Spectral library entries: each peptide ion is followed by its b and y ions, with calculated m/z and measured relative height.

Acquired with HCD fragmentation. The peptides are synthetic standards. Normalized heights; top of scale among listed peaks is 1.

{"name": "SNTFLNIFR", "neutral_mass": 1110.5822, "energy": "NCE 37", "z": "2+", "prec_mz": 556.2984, "peaks": [[175.119, 0.560, "y(1)"], [202.082, 0.560, "b(2)"], [303.130, 0.260, "b(3)"], [322.187, 0.440, "y(2)"], [435.271, 0.330, "y(3)"], [549.314, 0.760, "y(4)"], [662.398, 1.000, "y(5)"], [809.467, 0.640, "y(6)"], [910.515, 0.540, "y(7)"]]}

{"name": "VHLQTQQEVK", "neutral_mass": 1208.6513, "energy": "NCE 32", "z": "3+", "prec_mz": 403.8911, "peaks": [[147.113, 0.530, "y(1)"], [237.135, 1.000, "b(2)"], [239.642, 0.020, "b(4) 2+"], [246.181, 0.480, "y(2)"], [290.166, 0.060, "b(5) 2+"], [350.219, 0.710, "b(3)"], [375.224, 0.120, "y(3)"], [478.277, 0.300, "b(4)"], [487.269, 0.090, "y(8) 2+"], [503.282, 0.300, "y(4)"], [579.325, 0.090, "b(5)"], [631.341, 0.070, "y(5)"], [707.383, 0.040, "b(6)"], [732.389, 0.040, "y(6)"]]}

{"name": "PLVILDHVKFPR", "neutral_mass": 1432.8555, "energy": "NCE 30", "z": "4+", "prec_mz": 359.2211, "peaks": [[136.589, 0.060, "y(2) 2+"], [175.119, 0.480, "y(1)"], [210.124, 0.040, "y(3) 2+"], [211.144, 1.000, "b(2)"], [261.826, 0.040, "y(6) 3+"], [272.172, 0.830, "y(2)"], [274.171, 0.030, "y(4) 2+"], [310.213, 0.800, "b(3)"], [323.705, 0.030, "y(5) 2+"], [392.235, 0.560, "y(6) 2+"], [394.737, 0.030, "b(7) 2+"], [419.240, 0.410, "y(3)"], [423.297, 0.150, "b(4)"], [449.748, 0.420, "y(7) 2+"], [506.290, 0.400, "y(8) 2+"], [547.335, 0.780, "y(4)"], [562.832, 0.350, "y(9) 2+"], [612.367, 0.060, "y(10) 2+"], [646.404, 0.590, "y(5)"], [651.408, 0.030, "b(6)"], [783.462, 0.120, "y(6)"], [898.489, 0.100, "y(7)"], [1011.573, 0.040, "y(8)"]]}

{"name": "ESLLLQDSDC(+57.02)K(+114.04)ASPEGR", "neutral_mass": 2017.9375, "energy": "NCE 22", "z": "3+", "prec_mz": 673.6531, "peaks": [[217.082, 0.050, "b(2)"], [229.622, 0.020, "y(4) 2+"], [232.140, 0.040, "y(2)"], [273.138, 0.020, "y(5) 2+"], [330.166, 0.130, "b(3)"], [429.725, 0.060, "y(7) 2+"], [443.250, 0.100, "b(4)"], [458.236, 0.250, "y(4)"], [509.740, 0.050, "y(8) 2+"], [545.268, 0.210, "y(5)"], [556.334, 0.050, "b(5)"], [567.254, 0.040, "y(9) 2+"], [610.770, 0.080, "y(10) 2+"], [616.305, 0.190, "y(6)"], [668.283, 0.360, "y(11) 2+"], [684.393, 0.030, "b(6)"], [702.327, 0.010, "b(11) 2+"], [732.313, 0.660, "y(12) 2+"], [781.362, 0.020, "b(13) 2+"], [788.855, 1.000, "y(13) 2+"], [799.420, 0.010, "b(7)"], [845.397, 0.350, "y(14) 2+"], [858.443, 0.020, "y(7)"], [901.939, 0.120, "y(15) 2+"], [945.455, 0.040, "y(16) 2+"], [1018.473, 0.020, "y(8)"], [1220.532, 0.010, "y(10)"], [1335.559, 0.020, "y(11)"]]}

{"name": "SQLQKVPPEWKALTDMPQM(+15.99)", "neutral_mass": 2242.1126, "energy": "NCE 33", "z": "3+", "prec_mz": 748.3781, "peaks": [[166.053, 0.680, "y(1)"], [216.098, 0.470, "b(2)"], [294.112, 0.130, "y(2)"], [329.182, 0.210, "b(3)"], [391.165, 1.000, "y(3)"], [457.241, 0.170, "b(4)"], [522.205, 0.050, "y(4)"], [585.336, 0.130, "b(5)"], [684.404, 0.840, "b(6)"], [696.885, 0.060, "b(12) 2+"], [753.427, 0.020, "b(13) 2+"], [780.365, 0.020, "y(13) 2+"], [781.457, 0.060, "b(7)"], [803.951, 0.030, "b(14) 2+"], [861.465, 0.140, "b(15) 2+"], [926.985, 0.090, "b(16) 2+"], [1007.552, 0.050, "b(9)"], [1039.541, 0.080, "b(18) 2+"], [1193.631, 0.060, "b(10)"]]}

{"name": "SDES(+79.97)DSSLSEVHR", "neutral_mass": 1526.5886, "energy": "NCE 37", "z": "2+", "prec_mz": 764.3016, "peaks": [[175.119, 0.570, "y(1)"], [203.066, 0.110, "b(2)"], [312.178, 0.390, "y(2)"], [332.109, 0.060, "b(3)"], [370.706, 0.030, "y(6) 2+"], [411.246, 0.370, "y(3)"], [414.222, 0.010, "y(7) 2+"], [457.738, 0.030, "y(8) 2+"], [515.252, 0.020, "y(9) 2+"], [540.289, 0.240, "y(4)"], [627.321, 1.000, "y(5)"], [740.405, 0.540, "y(6)"], [827.437, 0.640, "y(7)"], [914.469, 0.930, "y(8)"], [1029.496, 0.510, "y(9)"]]}

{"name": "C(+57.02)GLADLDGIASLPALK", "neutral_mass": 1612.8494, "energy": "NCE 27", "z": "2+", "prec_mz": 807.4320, "peaks": [[147.113, 0.070, "y(1)"], [218.059, 0.370, "b(2)"], [260.197, 0.080, "y(2)"], [331.143, 1.000, "b(3)"], [331.234, 0.040, "y(3)"], [402.181, 0.260, "b(4)"], [428.287, 0.970, "y(4)"], [517.208, 0.310, "b(5)"], [541.371, 0.120, "y(5)"], [628.403, 0.230, "y(6)"], [630.292, 0.130, "b(6)"], [698.906, 0.030, "y(14) 2+"], [699.440, 0.600, "y(7)"], [745.319, 0.160, "b(7)"], [802.340, 0.050, "b(8)"], [812.524, 0.100, "y(8)"], [869.545, 0.490, "y(9)"], [915.424, 0.140, "b(9)"], [984.572, 0.670, "y(10)"], [986.461, 0.080, "b(10)"], [1073.493, 0.050, "b(11)"], [1097.656, 0.340, "y(11)"], [1186.577, 0.050, "b(12)"], [1212.683, 0.640, "y(12)"], [1283.721, 0.610, "y(13)"], [1396.805, 0.060, "y(14)"]]}

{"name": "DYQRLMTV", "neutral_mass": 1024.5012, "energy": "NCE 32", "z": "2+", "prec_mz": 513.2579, "peaks": [[118.086, 0.410, "y(1)"], [219.134, 1.000, "y(2)"], [279.098, 0.070, "b(2)"], [282.132, 0.060, "b(4) 2+"], [407.156, 0.020, "b(3)"], [563.257, 0.450, "b(4)"], [619.360, 0.240, "y(5)"], [676.341, 0.480, "b(5)"], [747.418, 0.660, "y(6)"], [807.382, 0.680, "b(6)"], [908.429, 0.180, "b(7)"]]}

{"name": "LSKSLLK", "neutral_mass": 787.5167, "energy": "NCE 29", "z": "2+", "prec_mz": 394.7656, "peaks": [[147.113, 0.560, "y(1)"], [201.123, 0.280, "b(2)"], [260.197, 0.160, "y(2)"], [294.708, 0.040, "y(5) 2+"], [329.218, 0.110, "b(3)"], [338.224, 0.300, "y(6) 2+"], [373.281, 0.040, "y(3)"], [416.250, 0.090, "b(4)"], [460.313, 0.370, "y(4)"], [529.334, 0.220, "b(5)"], [588.408, 0.370, "y(5)"], [642.419, 0.040, "b(6)"], [675.440, 1.000, "y(6)"]]}

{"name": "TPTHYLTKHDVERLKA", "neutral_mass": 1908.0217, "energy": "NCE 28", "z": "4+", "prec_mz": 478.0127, "peaks": [[199.108, 0.110, "b(2)"], [218.150, 0.020, "y(2)"], [300.155, 0.020, "b(3)"], [300.642, 0.010, "b(5) 2+"], [323.182, 0.110, "y(8) 3+"], [358.227, 0.110, "y(6) 2+"], [365.880, 0.020, "y(9) 3+"], [398.868, 0.010, "b(10) 3+"], [399.563, 0.020, "y(10) 3+"], [415.740, 0.040, "y(7) 2+"], [437.214, 0.040, "b(4)"], [471.756, 0.020, "b(8) 2+"], [484.270, 0.330, "y(8) 2+"], [487.335, 0.020, "y(4)"], [491.612, 0.100, "y(12) 3+"], [537.298, 0.360, "y(13) 3+"], [548.317, 0.050, "y(9) 2+"], [570.981, 0.670, "y(14) 3+"], [597.799, 0.060, "b(10) 2+"], [598.841, 0.200, "y(10) 2+"], [600.278, 0.030, "b(5)"], [603.332, 1.000, "y(15) 3+"], [607.332, 0.090, "b(15) 3+"], [616.378, 0.030, "y(5)"], [655.383, 0.100, "y(11) 2+"], [713.362, 0.030, "b(6)"], [715.446, 0.040, "y(6)"], [736.915, 0.160, "y(12) 2+"], [805.444, 0.050, "y(13) 2+"], [814.409, 0.010, "b(7)"], [830.473, 0.040, "y(7)"], [942.504, 0.010, "b(8)"], [967.532, 0.020, "y(8)"]]}